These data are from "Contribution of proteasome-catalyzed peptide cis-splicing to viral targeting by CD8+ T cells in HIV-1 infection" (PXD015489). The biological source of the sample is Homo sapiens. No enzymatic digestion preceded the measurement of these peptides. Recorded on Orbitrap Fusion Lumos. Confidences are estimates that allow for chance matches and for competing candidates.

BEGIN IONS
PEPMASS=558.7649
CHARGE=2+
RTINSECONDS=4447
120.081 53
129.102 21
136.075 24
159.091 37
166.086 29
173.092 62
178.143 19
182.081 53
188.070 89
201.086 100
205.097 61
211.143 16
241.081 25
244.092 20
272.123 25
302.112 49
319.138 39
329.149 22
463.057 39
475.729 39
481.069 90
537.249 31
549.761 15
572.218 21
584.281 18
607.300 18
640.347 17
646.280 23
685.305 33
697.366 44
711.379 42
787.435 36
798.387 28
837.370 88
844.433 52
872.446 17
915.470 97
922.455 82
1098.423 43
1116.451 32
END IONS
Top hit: EEESPIINW - 0.99
Mods: none; Monoisotopic mass: 1115.5135 Da; Precursor error: +1.6 ppm; Intensity explained: 21%; Backbone bonds with an ion: 4 of 8; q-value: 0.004; Species: Homo sapiens; Residues the ladder does not order: E1-P5
Peak labels:
y1 205.097
y2 319.138
b5 572.218
b6 685.305
b7 798.387
y2-NH3 302.112
y6-H2O 711.379
b2-H2O 241.081
parent-H2O(2+) 549.761
W immonium 159.091